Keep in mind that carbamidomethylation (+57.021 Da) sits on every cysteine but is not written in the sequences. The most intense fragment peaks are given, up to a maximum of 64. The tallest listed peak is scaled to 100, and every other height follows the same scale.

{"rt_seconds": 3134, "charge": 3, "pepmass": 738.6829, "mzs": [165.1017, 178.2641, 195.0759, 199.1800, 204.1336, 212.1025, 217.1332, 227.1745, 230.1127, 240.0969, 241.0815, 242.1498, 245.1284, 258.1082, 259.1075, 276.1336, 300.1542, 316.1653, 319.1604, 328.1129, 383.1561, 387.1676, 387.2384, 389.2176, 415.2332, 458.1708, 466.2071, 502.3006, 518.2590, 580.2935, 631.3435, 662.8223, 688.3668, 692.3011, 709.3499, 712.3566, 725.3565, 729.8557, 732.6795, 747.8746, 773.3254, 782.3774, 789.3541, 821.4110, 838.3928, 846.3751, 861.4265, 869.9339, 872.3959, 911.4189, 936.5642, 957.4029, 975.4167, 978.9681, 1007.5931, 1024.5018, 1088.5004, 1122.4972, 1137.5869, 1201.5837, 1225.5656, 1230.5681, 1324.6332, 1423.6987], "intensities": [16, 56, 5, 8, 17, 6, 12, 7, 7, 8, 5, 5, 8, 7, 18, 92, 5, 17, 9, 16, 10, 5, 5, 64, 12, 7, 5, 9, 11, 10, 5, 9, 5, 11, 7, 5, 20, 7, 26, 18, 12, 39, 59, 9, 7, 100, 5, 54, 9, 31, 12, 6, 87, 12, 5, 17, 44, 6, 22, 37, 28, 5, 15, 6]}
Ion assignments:
- y_2, 204.13
- y_3, 319.16
- y_6, 709.35
- y_7, 838.39
- y_11, 1225.57
- y_12, 1324.63
- y_12++, 662.82
- y_13, 1423.70
- y_13++, 712.36
- y_14++, 747.87
- y_15++, 821.41
- y_16++, 869.93
- y_18++, 978.97
- b_2, 258.11
- y_16-NH3++, 861.43
- b_2-H2O, 240.10
- b_2-NH3, 241.08
- b_3-NH3, 328.11
- b_4-H2O, 458.17
- b_7-H2O, 773.33
- b_8-H2O, 872.40
- a_2, 230.11
- precursor-H2O+++, 732.68
- int(PFA), 316.17
- int(PFAV), 415.23
Peptide: QESMPFAVVGSDKEYQVN[+0.9840]GK, probability 98%
Molecular formula: C96H148N24O34S
Intensity explained: 27%
Backbone bonds with an ion: 11 of 19
Order not shown by the fragments: Q1-E2, S3-M4, G10-K13, Y15-V17, G19-K20

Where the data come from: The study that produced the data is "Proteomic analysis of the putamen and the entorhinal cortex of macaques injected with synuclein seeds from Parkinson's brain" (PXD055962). Recorded for this sample: organism: Papio (baboon). The enzyme used for digestion was trypsin. Mass spectrometer Orbitrap Fusion Lumos, fragmentation HCD.